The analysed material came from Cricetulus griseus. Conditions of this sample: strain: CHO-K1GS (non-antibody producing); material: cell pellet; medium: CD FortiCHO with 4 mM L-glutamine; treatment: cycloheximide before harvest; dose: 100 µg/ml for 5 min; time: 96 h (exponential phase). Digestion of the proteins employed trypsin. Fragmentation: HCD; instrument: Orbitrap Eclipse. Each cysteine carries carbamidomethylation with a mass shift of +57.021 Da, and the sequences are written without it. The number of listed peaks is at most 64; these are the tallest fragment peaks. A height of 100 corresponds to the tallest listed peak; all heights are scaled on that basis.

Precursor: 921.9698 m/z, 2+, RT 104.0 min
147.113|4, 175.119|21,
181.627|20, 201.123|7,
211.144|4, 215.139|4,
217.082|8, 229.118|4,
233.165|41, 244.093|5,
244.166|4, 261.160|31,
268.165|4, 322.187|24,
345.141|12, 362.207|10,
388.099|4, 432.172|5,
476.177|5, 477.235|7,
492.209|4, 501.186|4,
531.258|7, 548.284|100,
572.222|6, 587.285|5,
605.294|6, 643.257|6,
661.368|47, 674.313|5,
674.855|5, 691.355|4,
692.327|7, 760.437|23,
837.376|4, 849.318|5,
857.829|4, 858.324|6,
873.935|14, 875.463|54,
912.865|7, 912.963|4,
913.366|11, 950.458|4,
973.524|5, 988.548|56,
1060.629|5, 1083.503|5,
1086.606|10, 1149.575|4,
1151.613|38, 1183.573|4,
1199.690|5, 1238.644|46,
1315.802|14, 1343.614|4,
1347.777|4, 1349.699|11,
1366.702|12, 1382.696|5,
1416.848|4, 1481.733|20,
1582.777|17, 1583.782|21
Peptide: FLTDQSYIDVLPEFR - high, 99%
Elemental formula: C86H127N19O26 | Calculated mass: 1841.9200 Da | Precursor error: +2.8 ppm | Share of listed intensity explained: 78% | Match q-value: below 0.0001 | Order taken from the database: F1-L2, P12-E13
Fragment matches:
m/z 175.119: y(1)
m/z 322.187: y(2)
m/z 548.284: y(4)
m/z 661.368: y(5)
m/z 760.437: y(6)
m/z 875.463: y(7)
m/z 988.548: y(8)
m/z 1151.613: y(9)
m/z 1238.644: y(10)
m/z 1366.702: y(11)
m/z 1481.733: y(12)
m/z 1582.777: y(13)
m/z 261.160: b(2)
m/z 362.207: b(3)
m/z 477.235: b(4)
m/z 605.294: b(5)
m/z 692.327: b(6)
m/z 1083.503: b(9)
m/z 531.258: y(4)-NH3
m/z 674.855: y(11)-H2O(2+)
m/z 587.285: b(5)-H2O
m/z 674.313: b(6)-H2O
m/z 837.376: b(7)-H2O
m/z 950.458: b(8)-H2O
m/z 233.165: a(2)
m/z 912.963: precursor-H2O(2+)
m/z 201.123: int(ID-CO)
m/z 211.144: int(LP)
m/z 215.139: int(LT)
m/z 217.082: int(TD)
m/z 229.118: int(ID)
m/z 244.093: int(DQ)
m/z 345.141: int(TDQ)
m/z 432.172: int(TDQS)
m/z 1583.782: y(13)+i